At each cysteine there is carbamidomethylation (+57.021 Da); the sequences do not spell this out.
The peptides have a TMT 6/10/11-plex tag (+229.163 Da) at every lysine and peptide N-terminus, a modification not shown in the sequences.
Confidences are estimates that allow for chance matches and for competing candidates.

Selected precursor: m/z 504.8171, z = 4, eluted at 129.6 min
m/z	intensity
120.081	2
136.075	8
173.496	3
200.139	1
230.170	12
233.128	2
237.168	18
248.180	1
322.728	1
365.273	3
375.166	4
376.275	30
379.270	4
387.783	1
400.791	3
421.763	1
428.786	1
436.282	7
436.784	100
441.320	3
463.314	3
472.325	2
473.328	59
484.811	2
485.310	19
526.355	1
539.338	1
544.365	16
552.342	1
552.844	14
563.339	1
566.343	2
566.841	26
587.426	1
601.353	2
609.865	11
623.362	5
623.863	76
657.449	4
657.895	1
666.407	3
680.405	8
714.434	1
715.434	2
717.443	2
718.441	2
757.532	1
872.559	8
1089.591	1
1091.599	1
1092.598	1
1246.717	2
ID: KGLDPYNILAPK (confident)
Chemical formula: C86[13C]12H161N18[15N]3O23
Theoretical neutral mass: 2015.2388 Da
Error: +0.3 ppm
Backbone bonds with an ion: 11 of 11
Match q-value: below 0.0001
Source protein: Cytochrome c oxidase subunit 5B, mitochondrial (COX5B, Q5S3G4)
Species: Sus scrofa
What each peak is: 136.075 -> Y immonium; 230.170 -> whole tag; 237.168 -> y2++; 322.728 -> b2++; 375.166 -> internal-PYN; 376.275 -> y1; 379.270 -> b3++; 436.784 -> b4++; 473.328 -> y2; 485.310 -> b5++; 526.355 -> y3-H2O; 544.365 -> y3; 566.841 -> b6++; 587.426 -> b1; 623.863 -> b7++; 657.449 -> y4; 680.405 -> b8++; 757.532 -> b3; 872.559 -> b4; 1246.717 -> b7

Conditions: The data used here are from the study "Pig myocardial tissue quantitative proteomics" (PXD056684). The sample comes from Sus scrofa domesticus. The proteins were cleaved with trypsin. Instrument: Orbitrap Fusion, HCD.